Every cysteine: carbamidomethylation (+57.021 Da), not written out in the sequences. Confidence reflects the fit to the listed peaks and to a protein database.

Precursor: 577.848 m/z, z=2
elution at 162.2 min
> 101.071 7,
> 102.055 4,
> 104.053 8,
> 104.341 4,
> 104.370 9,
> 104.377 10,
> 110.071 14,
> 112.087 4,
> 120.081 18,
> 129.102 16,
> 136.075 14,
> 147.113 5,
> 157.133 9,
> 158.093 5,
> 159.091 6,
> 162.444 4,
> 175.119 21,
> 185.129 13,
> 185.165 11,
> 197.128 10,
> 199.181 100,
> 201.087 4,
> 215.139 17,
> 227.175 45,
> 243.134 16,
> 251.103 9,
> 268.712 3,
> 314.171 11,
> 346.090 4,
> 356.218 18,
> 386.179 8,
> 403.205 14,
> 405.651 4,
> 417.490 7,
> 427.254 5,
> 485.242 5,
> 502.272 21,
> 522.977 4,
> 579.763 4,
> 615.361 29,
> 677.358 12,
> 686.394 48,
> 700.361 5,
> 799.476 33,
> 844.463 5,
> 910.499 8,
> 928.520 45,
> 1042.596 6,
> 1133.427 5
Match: LIELALVNNR [confident]
Modifications: none; Formula: C51H91N15O15; Calculated monoisotopic mass: 1153.6819 Da; Matched intensity: 68%; Source protein: Outer membrane efflux protein OprM (oprM_2, A0ABR4RAI7); Protein positions: 89-98; Neutral mass: 1153.681 Da; Stretches of unproven order: none
Assignments:
> 101.071 7 "unknown",
> 102.055 4 "Imm-E",
> 104.053 8 "unknown",
> 104.341 4 "unknown",
> 104.370 9 "unknown",
> 104.377 10 "unknown",
> 110.071 14 "unknown",
> 112.087 4 "Imm-R-NH3",
> 120.081 18 "unknown",
> 129.102 16 "unknown",
> 136.075 14 "unknown",
> 147.113 5 "unknown",
> 157.133 9 "internal LA-CO",
> 158.093 5 "y(1)-NH3",
> 159.091 6 "unknown",
> 162.444 4 "unknown",
> 175.119 21 "y(1)",
> 185.129 13 "internal LA",
> 185.165 11 "unknown",
> 197.128 10 "unknown",
> 199.181 100 "a(2)",
> 201.087 4 "unknown",
> 215.139 17 "internal IE-CO",
> 227.175 45 "b(2)",
> 243.134 16 "internal IE",
> 251.103 9 "unknown",
> 268.712 3 "unknown",
> 314.171 11 "internal ELA",
> 346.090 4 "unknown",
> 356.218 18 "b(3)",
> 386.179 8 "y(3)-NH3",
> 403.205 14 "y(3)",
> 405.651 4 "unknown",
> 417.490 7 "unknown",
> 427.254 5 "internal IELA",
> 485.242 5 "y(4)-NH3",
> 502.272 21 "y(4)",
> 522.977 4 "unknown",
> 579.763 4 "unknown",
> 615.361 29 "y(5)",
> 677.358 12 "unknown",
> 686.394 48 "y(6)",
> 700.361 5 "unknown",
> 799.476 33 "y(7)",
> 844.463 5 "unknown",
> 910.499 8 "unknown",
> 928.520 45 "y(8)",
> 1042.596 6 "unknown",
> 1133.427 5 "unknown"

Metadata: Taxon: Bordetella bronchiseptica. Digestion enzyme: trypsin. Instrument | Q Exactive.